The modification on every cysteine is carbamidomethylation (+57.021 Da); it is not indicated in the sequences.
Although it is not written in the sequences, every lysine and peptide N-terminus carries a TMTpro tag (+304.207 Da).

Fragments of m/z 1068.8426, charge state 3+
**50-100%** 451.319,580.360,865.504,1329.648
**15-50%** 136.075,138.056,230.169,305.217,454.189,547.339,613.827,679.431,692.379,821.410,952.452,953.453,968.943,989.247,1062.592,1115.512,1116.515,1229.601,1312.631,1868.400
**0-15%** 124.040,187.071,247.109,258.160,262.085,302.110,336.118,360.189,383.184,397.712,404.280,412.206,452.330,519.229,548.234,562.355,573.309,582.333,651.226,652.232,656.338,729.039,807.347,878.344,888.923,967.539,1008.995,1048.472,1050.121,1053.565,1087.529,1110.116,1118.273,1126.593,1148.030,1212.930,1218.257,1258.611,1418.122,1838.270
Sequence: VCQEMYLTYGDGEEVGGM(ox)WVEK
Reliability: secure
Chemical formula: C128[13C]14H216N28[15N]4O45S3 | Calculated monoisotopic mass: 3203.5111 Da | Precursor mass error: -1.6 ppm | Cleavages seen: 11 of 21 | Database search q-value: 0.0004 | Protein's organism: Homo sapiens
Peak identities:
580.360  y2
865.504  y4
1329.648  b8
451.319  y1
136.075  Imm-Y
1116.515  b6 M+1
679.431  y3
1115.512  b6
952.452  b5
1062.592  y7-CH4SO
821.410  b4
1312.631  b8-NH3
692.379  b3
1126.593  y7
404.280  b1
336.118  internal-YGD
187.071  internal-GE
262.085  internal-GGM(ox)
562.355  y2-H2O

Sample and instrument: This one is from Homo sapiens. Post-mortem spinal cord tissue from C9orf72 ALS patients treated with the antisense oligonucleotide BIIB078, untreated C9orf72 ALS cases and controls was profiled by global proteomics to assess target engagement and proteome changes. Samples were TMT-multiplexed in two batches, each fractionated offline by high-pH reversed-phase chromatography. Sample details: run type: fraction series; material: spinal cord tissue; extract: high-pH reversed-phase peptide fraction; fraction: 62. The digest was prepared with trypsin. The measurements used Orbitrap Astral as the mass spectrometer and HCD for fragmentation.